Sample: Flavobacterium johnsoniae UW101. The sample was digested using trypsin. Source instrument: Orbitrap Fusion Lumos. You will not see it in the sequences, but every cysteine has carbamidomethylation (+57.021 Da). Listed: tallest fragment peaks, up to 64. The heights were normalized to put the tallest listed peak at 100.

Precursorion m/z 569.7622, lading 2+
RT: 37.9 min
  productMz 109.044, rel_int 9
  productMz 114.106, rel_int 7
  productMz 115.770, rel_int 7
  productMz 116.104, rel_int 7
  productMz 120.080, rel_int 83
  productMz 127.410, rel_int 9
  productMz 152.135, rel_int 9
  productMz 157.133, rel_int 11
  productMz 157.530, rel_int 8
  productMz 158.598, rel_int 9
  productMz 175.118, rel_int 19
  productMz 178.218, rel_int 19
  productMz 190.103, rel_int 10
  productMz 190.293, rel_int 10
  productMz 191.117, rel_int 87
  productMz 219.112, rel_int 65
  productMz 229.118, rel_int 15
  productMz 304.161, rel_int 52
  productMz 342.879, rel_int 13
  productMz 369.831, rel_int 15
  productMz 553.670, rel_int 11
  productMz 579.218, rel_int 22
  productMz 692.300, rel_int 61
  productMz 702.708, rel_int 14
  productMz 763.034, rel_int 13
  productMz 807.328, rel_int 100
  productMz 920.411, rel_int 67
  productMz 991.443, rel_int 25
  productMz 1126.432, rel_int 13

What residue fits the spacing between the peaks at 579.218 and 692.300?
A gap of 113.082 fits leucine or isoleucine (L/I), residue mass 113.084.

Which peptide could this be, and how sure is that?
FAIDLCDER
Confidence in the match: very high, 99%
Other possibilities: none found

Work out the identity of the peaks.
y6 at 807.328 | a2 at 191.117 | Imm-F at 120.080 | y7 at 920.411 | b2 at 219.112 | y5 at 692.300 | y2 at 304.161 | y8 at 991.443 | y4 at 579.218 | y1 at 175.118 | int ID at 229.118

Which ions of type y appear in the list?
y1, y2, y4, y5, y6, y7 and y8.

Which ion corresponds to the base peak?
m/z 807.328 = y6; the last 6 residues (DLCDER), charge 1+.